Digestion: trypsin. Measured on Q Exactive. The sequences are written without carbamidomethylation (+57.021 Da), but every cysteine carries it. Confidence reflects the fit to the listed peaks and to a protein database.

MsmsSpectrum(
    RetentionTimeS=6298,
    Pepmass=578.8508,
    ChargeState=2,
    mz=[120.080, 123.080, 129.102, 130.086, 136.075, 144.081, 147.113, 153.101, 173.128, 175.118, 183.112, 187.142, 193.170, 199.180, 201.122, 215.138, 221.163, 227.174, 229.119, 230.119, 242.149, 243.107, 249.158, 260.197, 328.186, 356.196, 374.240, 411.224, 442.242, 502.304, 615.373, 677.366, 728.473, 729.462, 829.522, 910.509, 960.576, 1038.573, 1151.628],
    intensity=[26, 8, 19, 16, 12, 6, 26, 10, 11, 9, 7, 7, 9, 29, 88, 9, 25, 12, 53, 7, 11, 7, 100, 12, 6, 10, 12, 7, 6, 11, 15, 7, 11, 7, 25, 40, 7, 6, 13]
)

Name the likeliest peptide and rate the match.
{"DLVTLIQNIK": "confident, 99%"}

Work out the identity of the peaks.
147.113 → y_1 +K
260.197 → y_2 +I
374.240 → y_3 +N
502.304 → y_4 +Q
615.373 → y_5 +I
728.473 → y_6 +L
829.522 → y_7 +T
229.119 → b_2 +DL
328.186 → b_3 +V
129.102 → y_1-H2O
130.086 → y_1-NH3
411.224 → b_4-H2O
201.122 → a_2
187.142 → int(TL-CO)
199.180 → int(LI-CO)
215.138 → int(TL)
227.174 → int(LI)
242.149 → int(IQ)
356.196 → int(IQN)

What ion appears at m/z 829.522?
The ion at m/z 829.522 is y_7, corresponding to the last 7 residues (TLIQNIK), charge 1+.

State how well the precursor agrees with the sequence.
We calculate m/z 578.8504, so the error is +0.6 ppm.

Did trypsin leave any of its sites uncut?
Zero.